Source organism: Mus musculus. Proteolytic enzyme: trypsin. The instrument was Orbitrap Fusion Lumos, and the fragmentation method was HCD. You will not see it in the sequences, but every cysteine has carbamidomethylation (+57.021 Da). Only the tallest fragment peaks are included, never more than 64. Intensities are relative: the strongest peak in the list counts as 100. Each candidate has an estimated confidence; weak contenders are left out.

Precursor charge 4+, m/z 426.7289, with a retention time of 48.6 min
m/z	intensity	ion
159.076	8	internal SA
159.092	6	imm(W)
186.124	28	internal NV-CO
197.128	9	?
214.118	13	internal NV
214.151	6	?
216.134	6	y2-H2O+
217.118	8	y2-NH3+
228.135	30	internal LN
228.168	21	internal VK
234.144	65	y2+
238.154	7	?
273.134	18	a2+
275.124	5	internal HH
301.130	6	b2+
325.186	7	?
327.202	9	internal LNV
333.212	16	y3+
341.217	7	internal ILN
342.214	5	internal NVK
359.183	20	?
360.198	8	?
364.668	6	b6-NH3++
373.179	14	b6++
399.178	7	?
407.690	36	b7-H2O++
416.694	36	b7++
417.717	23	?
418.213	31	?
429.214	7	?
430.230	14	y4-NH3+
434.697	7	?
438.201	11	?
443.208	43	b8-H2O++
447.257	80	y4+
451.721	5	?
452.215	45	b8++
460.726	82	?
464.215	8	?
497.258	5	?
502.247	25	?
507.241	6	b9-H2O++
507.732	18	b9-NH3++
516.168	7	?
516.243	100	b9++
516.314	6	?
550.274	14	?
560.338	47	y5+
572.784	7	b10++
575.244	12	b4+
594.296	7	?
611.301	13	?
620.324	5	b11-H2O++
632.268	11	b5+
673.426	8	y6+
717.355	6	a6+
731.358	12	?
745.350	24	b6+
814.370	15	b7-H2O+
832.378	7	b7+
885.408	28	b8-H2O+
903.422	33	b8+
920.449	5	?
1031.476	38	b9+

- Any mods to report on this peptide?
  The answer is no.

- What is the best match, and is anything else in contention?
  1. NWHHGLSAQILNVKS 0.99